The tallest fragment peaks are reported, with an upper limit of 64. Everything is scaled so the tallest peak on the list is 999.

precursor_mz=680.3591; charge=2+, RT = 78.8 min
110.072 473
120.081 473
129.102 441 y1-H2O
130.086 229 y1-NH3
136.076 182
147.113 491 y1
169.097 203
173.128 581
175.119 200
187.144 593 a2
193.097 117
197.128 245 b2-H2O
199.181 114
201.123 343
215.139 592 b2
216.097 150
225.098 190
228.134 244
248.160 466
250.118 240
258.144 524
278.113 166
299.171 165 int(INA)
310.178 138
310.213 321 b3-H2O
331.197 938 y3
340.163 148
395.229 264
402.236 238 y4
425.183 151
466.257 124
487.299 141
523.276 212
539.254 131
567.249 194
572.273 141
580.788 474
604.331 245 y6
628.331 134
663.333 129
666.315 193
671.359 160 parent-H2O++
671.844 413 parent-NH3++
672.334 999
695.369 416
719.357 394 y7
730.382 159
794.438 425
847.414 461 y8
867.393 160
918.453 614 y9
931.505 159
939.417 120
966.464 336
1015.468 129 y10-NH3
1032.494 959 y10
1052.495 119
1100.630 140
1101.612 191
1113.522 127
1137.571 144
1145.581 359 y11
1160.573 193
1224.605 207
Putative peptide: LTINAQDTTAPSK, probability 99%
Modified residues: none; Calculated monoisotopic mass: 1358.7042 Da; Mass error: -0.4 ppm; Backbone bonds with an ion: 9 of 12; Measured neutral mass: 1358.704 Da; Stretches of unproven order: L1-T2, P11-S12

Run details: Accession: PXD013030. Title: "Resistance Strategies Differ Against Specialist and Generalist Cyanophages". Sample details: organism: Synechococcus; treatment: cyanophage infection. Protein digestion was performed with trypsin. Instrument: Q Exactive; fragmentation: HCD.